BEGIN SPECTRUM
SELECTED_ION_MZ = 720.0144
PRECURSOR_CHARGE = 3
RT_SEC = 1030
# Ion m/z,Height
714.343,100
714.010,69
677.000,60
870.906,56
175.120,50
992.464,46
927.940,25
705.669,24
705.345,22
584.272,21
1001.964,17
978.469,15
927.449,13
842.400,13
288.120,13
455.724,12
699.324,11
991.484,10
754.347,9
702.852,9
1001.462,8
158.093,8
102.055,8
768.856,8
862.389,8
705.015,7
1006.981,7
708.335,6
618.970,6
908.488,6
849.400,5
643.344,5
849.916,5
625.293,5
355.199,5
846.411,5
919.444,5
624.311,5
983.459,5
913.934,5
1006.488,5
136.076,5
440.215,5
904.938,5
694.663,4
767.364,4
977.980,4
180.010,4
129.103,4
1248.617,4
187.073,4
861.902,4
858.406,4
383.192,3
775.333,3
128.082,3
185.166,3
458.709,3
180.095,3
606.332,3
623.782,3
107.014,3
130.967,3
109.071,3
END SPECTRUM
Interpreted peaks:
175.120,y1 +R
625.293,y5
754.347,y6 +E
699.324,y11++
624.311,y15+++
677.000,y17+++ +GT
187.073,b2 +EG
288.120,b3 +T
702.852,b12++
767.364,b13++ +E
846.411,b15++ +AS
927.940,b16++ +Y
992.464,b17++ +E
158.093,y1-NH3
768.856,y12-NH3++
842.400,y13-NH3++
870.906,y14-NH3++
927.449,y15-NH3++
977.980,y16-NH3++
1006.488,y17-NH3++
383.192,b4-H2O
440.215,b5-H2O
1001.462,b9-H2O
919.444,b16-NH3++
983.459,b17-H2O++
102.055,a1
714.010,precursor-H2O+++
714.343,precursor-NH3+++
136.076,imm(Y)
Sequence: EGTLGFRT[Formyl]EQEKEASYER - 25% / EGTLGFRTEQEK[Formyl]EASYER - 15% / anything else - 60%

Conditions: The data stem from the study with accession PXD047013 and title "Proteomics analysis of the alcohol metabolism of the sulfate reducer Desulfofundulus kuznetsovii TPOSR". The sample was taken from Desulfofundulus sp. TPOSR. Conditions of this sample: strain: TPOSR (DSM 110707); genome: GCF_011393055.1; material: cells; treatment: lactate (20 mM) as electron donor; time: mid-exponential phase. Protease for the digest: trypsin. Run on Orbitrap Exploris 480, fragmented with HCD.